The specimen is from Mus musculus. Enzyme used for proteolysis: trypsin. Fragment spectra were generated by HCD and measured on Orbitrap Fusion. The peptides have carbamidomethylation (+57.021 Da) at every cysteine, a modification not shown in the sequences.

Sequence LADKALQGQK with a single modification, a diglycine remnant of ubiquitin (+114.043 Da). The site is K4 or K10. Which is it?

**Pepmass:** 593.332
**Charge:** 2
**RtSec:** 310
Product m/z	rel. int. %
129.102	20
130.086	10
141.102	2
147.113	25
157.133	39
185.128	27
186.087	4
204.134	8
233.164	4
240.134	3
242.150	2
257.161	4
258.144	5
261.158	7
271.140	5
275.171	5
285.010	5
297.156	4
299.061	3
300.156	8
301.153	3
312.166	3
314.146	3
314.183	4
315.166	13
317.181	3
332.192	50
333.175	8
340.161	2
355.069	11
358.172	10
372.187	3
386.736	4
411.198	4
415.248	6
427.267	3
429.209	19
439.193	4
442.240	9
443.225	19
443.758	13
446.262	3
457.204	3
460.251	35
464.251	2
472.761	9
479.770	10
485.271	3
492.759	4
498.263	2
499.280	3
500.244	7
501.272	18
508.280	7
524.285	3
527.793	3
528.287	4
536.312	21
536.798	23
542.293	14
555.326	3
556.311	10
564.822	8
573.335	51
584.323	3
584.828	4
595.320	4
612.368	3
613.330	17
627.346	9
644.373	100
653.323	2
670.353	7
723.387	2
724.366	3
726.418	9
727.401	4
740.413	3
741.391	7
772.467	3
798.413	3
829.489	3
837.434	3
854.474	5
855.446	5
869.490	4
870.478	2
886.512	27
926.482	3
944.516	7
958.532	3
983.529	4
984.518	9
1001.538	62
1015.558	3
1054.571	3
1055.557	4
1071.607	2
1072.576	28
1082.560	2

The site is K4: LADK(gg)ALQGQK. The signal assigned to y3 at 332.192, y5 at 573.335 and y6 at 644.373 is compatible with K4 and not with K10.

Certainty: 99%
Marked peaks:
ion	m/z
y6	644.373
y8	1001.538
y5	573.335
y3	332.192
a2	157.133
y4	460.251
y9	1072.576
y7	886.512
b2	185.128
y1	147.113
y1-H2O	129.102
y4-NH3	443.225
int(ADK(gg))	429.209
y8++	501.272
b5	613.330
b4	542.293
y3-NH3	315.166
y7++	443.758
int(DK(gg))	358.172
y5-NH3	556.311
y1-NH3	130.086
y8-NH3	984.518
b6	726.418
y4-H2O	442.240
y6-NH3	627.346
b3	300.156
int(ADK(gg)A)	500.244
y2-NH3	258.144
y2	275.171
b7	854.474
y2-H2O	257.161
y7-NH3	869.490
y3-H2O	314.183
int(QG)	186.087
p-H2O++ isotope	584.828
y9-NH3	1055.557
y8-H2O	983.529
b5-H2O	595.320
y8-NH3++	492.759
int(K(gg)ALQ)	555.326
int(QGQ)	314.146
p-H2O++	584.323
b4-H2O	524.285
int(K(gg)AL)	427.267
y9-H2O	1054.571
int(LQ)	242.150